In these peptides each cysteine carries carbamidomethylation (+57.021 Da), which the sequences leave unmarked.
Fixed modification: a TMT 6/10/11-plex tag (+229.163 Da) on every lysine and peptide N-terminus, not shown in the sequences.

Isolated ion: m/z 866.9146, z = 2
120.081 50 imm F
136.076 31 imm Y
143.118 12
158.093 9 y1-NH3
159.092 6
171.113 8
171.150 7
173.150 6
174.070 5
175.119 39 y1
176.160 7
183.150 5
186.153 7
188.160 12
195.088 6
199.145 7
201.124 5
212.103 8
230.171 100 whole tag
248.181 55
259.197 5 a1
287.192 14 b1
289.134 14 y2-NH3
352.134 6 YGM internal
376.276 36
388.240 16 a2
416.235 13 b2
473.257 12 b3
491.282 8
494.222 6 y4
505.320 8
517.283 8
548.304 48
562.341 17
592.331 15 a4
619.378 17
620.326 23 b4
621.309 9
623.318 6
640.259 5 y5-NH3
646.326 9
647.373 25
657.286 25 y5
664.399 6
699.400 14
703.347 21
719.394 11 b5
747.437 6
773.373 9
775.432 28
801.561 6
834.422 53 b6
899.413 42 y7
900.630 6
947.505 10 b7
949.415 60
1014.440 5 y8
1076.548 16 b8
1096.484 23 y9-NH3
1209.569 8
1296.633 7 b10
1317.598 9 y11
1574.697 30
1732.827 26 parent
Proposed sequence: GEGFVDLEYGMMR, 99%
Mods: only the fixed ones; Calculated mass: 1731.8163 Da; Precursor error: -1.0 ppm; Intensity explained: 52%; Bonds covered: 11 of 12; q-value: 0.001; Observed mass: 1731.815 Da; Order not fixed by the main ion series: none

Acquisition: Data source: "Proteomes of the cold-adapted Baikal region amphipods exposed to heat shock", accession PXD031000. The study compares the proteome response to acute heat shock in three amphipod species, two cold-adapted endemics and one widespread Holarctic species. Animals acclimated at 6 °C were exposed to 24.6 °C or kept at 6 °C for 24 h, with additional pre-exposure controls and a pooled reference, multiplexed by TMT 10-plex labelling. Experimental condition: organism: Eulimnogammarus verrucosus; material: whole body; mixed conditions: heat shock (24.6 °C, 24 h), control 6 °C before and after exposition, pooled reference. Cleavage enzyme: trypsin. Which instrument? Q Exactive. Fragment m/z values are singly charged equivalents where a charge could be assigned, and as recorded otherwise.